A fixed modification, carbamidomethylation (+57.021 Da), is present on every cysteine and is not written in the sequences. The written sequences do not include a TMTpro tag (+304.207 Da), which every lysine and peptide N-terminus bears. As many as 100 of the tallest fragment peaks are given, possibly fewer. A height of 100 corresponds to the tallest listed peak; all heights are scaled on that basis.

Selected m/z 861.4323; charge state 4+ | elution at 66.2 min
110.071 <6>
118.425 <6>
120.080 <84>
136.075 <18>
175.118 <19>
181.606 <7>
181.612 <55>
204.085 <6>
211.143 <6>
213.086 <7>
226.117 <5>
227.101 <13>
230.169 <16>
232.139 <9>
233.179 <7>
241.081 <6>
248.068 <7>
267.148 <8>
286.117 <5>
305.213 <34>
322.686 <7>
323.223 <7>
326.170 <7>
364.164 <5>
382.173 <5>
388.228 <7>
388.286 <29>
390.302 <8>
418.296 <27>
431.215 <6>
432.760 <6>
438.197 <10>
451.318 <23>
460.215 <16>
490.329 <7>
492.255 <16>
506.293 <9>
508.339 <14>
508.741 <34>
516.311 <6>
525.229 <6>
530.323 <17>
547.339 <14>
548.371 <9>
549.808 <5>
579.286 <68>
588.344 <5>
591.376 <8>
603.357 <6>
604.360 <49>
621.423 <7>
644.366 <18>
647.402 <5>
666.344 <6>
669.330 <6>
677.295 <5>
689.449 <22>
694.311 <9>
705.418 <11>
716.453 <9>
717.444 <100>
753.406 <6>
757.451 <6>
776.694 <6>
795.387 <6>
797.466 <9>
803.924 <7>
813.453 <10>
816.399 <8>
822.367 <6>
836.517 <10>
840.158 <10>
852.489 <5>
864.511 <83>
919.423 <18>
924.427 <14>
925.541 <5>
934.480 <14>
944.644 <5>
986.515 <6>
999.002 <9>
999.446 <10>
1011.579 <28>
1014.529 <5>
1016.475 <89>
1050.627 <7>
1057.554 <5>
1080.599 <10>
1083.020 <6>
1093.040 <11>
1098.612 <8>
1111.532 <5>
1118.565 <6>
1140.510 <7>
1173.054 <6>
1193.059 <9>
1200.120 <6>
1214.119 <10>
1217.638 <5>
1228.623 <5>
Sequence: LEGIFFSCSTEFNTGKPPQDSPYGR, 0.99
Modified residues: only the fixed ones
Theoretical neutral mass: 3441.7160 Da
Precursor error: -4.6 ppm
Cleavages seen: 20 of 24
Source protein: Phytanoyl-CoA hydroxylase-interacting protein-like (PHYHIPL, Q96FC7)
Protein positions: 225-249
Neutral mass: 3441.700 Da
Residues the ladder does not order: S9-T10, F12-N13, G15-K16, P22-Y23
Ion assignments: 175.118 y1, 232.139 y2, 492.255 y4, 579.286 y5, 694.311 y6, 822.367 y7, 919.423 y8, 460.215 y8 2+, 1016.475 y9, 508.741 y9 2+, 753.406 y11 2+, 803.924 y12 2+, 934.480 y14 2+, 999.002 y15 2+, 666.344 y15 3+, 1093.040 y17 2+, 1173.054 y18 2+, 418.296 b1, 547.339 b2, 604.360 b3, 717.444 b4, 864.511 b5, 1011.579 b6, 1098.612 b7, 1214.119 b16 2+, 999.446 y9-NH3, 1080.599 b7-H2O, 390.302 a1, 689.449 a4, 836.517 a5, 226.117 internal PQ, 248.068 internal SC, 364.164 internal FFS-H2O, 382.173 internal FFS, 438.197 internal PPQD, 490.329 internal GK, 525.229 internal PPQDS, 591.376 internal TGK, 705.418 internal NTGK, 120.080 F immonium, 136.075 Y immonium, 305.213 tag ion

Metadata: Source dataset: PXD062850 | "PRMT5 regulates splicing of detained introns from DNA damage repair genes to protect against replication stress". Taxonomy: Homo sapiens. Sample conditions: material: Merkel cell carcinoma cells. Digest: trypsin. Acquisition details: instrument Orbitrap Eclipse, fragmentation HCD.